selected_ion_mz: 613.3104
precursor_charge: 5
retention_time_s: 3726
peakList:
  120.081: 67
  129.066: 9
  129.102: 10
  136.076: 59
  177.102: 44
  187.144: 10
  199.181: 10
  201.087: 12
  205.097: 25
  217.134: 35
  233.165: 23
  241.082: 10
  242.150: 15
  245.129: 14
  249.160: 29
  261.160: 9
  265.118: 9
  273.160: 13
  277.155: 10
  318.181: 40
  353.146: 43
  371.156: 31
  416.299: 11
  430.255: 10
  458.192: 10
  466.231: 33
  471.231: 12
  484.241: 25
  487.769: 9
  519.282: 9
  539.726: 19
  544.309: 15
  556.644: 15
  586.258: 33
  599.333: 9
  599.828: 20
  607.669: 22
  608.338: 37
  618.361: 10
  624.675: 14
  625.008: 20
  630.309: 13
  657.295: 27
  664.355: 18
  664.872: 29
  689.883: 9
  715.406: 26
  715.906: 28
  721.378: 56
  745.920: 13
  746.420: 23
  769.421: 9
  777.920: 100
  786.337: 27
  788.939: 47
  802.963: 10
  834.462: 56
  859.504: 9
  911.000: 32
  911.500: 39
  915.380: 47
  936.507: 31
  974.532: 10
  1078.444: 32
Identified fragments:
y11^2: 664.355
y12^2 +N: 721.378
y13^2 +L: 777.920
y14^2 +I: 834.462
y14^3: 556.644
y16^2 +GF: 936.507
y16^3: 624.675
b4: 471.231
b5 +D: 586.258
b6 +A: 657.295
b7 +E: 786.337
b8 +E: 915.380
b8^2: 458.192
b9 +Y: 1078.444
b9^2: 539.726
y1-H2O: 129.102
y13-CH4SO^2: 745.920
internal GF-CO: 177.102
internal AE: 201.087
internal GF: 205.097
internal FI-CO: 233.165
internal YL-CO: 249.160
internal FI: 261.160
internal YL: 277.155
internal LGF: 318.181
Imm-F: 120.081
Imm-Y: 136.076
y16^3 M+1: 625.008
y13-CH4SO^2 M+1: 746.420
Proposed peptides:
1. GRQEDAEEYLGFILNGLHEEM[Oxidation]LNLKK	0.90
PTMs: oxidation on M21 | Monoisotopic mass: 3061.5179 Da | Error: -0.7 ppm | Backbone bonds with an ion: 11 of 25 | Protein match: Ubiquitin carboxyl-terminal hydrolase 10 (USP10, Q14694) | Location: 519-544

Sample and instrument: The sample derives from Homo sapiens. The sample was digested using trypsin. Frag. method: HCD.